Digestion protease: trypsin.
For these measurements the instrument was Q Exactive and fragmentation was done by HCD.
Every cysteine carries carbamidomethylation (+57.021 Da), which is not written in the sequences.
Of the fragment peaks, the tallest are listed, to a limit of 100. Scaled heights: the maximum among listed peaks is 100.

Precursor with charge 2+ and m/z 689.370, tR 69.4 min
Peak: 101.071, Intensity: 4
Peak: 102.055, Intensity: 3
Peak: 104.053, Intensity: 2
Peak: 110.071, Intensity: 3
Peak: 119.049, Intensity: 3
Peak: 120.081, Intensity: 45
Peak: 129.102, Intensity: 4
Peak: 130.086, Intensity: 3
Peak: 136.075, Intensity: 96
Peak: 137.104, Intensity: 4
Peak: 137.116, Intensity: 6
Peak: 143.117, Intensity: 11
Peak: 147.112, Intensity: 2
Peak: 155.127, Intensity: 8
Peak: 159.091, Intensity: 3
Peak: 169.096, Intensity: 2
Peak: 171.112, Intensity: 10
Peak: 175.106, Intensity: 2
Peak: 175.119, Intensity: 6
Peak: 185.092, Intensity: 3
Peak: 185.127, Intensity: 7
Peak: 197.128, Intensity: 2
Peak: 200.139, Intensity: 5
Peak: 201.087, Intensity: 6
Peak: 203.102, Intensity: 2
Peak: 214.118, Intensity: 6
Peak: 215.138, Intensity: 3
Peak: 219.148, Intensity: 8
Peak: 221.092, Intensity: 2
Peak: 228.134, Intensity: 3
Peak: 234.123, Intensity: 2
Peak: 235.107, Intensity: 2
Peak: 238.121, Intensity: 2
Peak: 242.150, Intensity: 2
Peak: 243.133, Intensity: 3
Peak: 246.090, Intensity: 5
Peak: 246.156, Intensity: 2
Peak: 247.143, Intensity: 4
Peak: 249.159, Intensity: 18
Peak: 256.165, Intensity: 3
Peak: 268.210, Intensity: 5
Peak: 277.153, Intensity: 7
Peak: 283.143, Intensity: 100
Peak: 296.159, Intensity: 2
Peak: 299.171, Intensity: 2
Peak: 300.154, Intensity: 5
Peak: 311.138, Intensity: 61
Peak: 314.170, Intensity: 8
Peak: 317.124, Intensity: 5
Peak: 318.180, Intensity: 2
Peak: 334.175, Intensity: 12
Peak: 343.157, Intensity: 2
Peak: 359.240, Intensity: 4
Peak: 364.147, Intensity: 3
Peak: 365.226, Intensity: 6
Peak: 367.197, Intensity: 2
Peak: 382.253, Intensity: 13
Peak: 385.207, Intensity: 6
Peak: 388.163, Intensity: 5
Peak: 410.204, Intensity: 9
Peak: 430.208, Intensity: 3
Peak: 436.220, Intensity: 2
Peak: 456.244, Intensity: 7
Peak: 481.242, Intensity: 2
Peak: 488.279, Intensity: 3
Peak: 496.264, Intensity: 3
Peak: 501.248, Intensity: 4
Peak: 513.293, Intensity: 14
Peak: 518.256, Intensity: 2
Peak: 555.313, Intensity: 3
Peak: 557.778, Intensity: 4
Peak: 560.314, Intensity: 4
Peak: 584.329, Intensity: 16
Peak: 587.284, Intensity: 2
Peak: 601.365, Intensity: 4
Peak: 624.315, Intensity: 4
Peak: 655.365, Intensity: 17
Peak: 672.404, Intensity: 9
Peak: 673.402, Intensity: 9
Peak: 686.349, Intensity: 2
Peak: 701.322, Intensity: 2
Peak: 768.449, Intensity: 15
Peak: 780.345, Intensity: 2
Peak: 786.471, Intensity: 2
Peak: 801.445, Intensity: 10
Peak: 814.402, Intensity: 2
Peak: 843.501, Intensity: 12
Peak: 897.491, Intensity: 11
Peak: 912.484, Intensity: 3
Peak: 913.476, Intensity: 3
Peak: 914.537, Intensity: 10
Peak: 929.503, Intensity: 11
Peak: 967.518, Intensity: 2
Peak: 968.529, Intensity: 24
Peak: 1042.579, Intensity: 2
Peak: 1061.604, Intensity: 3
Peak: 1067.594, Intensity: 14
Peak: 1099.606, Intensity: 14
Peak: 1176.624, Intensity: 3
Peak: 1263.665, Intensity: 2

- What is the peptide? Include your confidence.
  YFVAELAAMNIK(+8.01)
Probability: 99%
Not ruled out: n/a

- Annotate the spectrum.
  102.055 is immonium E, 104.053 is immonium M, 120.081 is immonium F, 136.075 is immonium Y, 137.116 is y(1)-H2O, 143.117 is internal VA-CO, 155.127 is y(1), 171.112 is internal VA, 185.127 is internal LA, 200.139 is internal NI-CO, 201.087 is internal AE, 215.138 is internal EL-CO, 219.148 is internal FV-CO, 228.134 is internal NI, 243.133 is internal EL, 246.090 is internal MN, 247.143 is internal FV, 256.165 is internal LAA, 268.210 is y(2), 283.143 is a(2), 296.159 is internal AEL-H2O, 300.154 is internal VAE, 311.138 is b(2), 314.170 is internal AEL, 317.124 is internal AMN, 318.180 is internal FVA, 365.226 is y(3)-NH3, 382.253 is y(3), 385.207 is internal AELA, 388.163 is internal AAMN, 410.204 is b(3), 430.208 is internal AMNI, 481.242 is b(4), 496.264 is y(4)-NH3, 513.293 is y(4), 584.329 is y(5), 655.365 is y(6), 768.449 is y(7), 897.491 is y(8), 968.529 is y(9), 1067.594 is y(10)

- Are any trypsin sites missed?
  There are none.